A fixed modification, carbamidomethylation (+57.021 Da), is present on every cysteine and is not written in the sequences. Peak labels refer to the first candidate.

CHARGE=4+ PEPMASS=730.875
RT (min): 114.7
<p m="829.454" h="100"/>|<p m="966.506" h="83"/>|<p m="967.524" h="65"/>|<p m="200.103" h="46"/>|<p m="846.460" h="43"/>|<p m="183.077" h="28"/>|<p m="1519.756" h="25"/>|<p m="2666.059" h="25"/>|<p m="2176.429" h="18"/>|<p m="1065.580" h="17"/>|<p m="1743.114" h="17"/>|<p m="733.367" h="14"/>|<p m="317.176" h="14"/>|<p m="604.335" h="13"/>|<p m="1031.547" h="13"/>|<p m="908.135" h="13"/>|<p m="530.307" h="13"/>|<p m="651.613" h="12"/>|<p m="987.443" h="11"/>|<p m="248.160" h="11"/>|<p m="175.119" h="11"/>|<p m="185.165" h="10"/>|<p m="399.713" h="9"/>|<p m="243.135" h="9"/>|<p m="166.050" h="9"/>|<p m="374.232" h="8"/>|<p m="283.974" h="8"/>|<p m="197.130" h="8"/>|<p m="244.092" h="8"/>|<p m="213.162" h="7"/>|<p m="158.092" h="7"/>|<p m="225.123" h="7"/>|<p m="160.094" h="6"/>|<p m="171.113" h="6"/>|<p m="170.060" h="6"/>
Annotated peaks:
829.454	y(7)
966.506	y(8)
200.103	b(2)
183.077	b(2)-NH3
1065.580	y(9)
530.307	y(4)
175.119	y(1)
243.135	int. IE
244.092	int. QD
158.092	y(1)-NH3
225.123	int. IE-H2O
171.113	int. GL
Top hit: AQLQDLNDRFAGFIEHVHGLELQNR (fairly high, 90%)
Modified residues: none
Molecular formula: C128H198N40O39
Monoisotopic mass: 2919.4740 Da
Intensity explained: 48%
Bond coverage: 6 of 24
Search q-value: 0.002

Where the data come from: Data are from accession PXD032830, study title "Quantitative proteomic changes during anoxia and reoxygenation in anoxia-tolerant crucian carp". The digesting enzyme was trypsin. Recorded on Q Exactive.